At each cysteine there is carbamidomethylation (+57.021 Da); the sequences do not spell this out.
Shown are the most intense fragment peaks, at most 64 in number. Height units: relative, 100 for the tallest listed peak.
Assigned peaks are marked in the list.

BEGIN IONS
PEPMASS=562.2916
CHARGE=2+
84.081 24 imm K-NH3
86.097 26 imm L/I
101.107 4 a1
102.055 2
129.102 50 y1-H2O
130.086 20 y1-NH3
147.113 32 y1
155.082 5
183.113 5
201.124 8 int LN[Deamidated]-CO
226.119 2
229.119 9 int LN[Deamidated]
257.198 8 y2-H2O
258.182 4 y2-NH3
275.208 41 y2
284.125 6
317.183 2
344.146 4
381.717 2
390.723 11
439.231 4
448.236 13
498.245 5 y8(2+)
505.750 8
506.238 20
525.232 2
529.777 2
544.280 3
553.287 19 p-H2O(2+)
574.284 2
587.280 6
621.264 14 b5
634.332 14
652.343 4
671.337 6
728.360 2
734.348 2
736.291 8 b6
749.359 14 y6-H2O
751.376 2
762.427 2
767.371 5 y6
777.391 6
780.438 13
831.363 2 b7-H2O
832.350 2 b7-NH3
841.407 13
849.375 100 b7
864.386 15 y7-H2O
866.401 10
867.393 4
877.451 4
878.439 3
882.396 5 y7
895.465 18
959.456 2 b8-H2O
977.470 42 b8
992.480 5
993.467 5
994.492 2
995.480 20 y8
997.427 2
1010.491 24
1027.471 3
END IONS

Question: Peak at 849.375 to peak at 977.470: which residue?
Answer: Subtraction gives 128.095, which matches the residue mass of lysine (K) (128.095).

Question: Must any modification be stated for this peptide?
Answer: Yes - deamidation on N3, phosphorylation on S4 and deamidation on N6.

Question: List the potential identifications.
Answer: KLN[Deamidated]S[Phospho]PN[Deamidated]LKK
Posterior probability: 99%